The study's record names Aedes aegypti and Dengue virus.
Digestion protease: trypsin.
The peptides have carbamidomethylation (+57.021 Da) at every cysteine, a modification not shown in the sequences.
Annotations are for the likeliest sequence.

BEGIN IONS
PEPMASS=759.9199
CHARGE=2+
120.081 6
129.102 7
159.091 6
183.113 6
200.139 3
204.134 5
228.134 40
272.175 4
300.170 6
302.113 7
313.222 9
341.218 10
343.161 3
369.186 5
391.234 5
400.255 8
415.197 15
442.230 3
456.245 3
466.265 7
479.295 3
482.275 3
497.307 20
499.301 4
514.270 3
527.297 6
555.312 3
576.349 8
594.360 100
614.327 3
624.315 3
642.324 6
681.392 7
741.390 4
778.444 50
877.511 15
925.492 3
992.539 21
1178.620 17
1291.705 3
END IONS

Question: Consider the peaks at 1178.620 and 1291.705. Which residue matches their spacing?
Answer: It works out to 113.085, which fits leucine or isoleucine (L/I) (residue mass 113.084).

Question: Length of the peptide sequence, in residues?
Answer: Peptide length = 15 residues.

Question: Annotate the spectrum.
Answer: y2 204.134, y4 400.255, y5 497.307, y6 594.360, y7 681.392, y8 778.444, y9 877.511, y10 992.539, y11 1178.620, y12 1291.705, b3 228.134, b4 341.218, b5 527.297, b6 642.324, b7 741.390, y1-H2O 129.102, b6-H2O 624.315, a3 200.139, a4 313.222, a5 499.301, a6 614.327, int LW-CO 272.175, int LW 300.170, int WD 302.113, int PPPV 391.234, int LWD 415.197, immonium W 159.091

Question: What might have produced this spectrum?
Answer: AGVLWDVPSPPPVGK
Certainty: high

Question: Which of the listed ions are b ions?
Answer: b3, b4, b5, b6 and b7.

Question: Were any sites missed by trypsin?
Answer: None.

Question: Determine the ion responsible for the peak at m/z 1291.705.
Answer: That's y12 at m/z 1291.705, in other words the last 12 residues (LWDVPSPPPVGK), charge 1+.

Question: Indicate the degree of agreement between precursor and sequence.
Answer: Since the calculated m/z is 759.9194, the error works out to +0.7 ppm.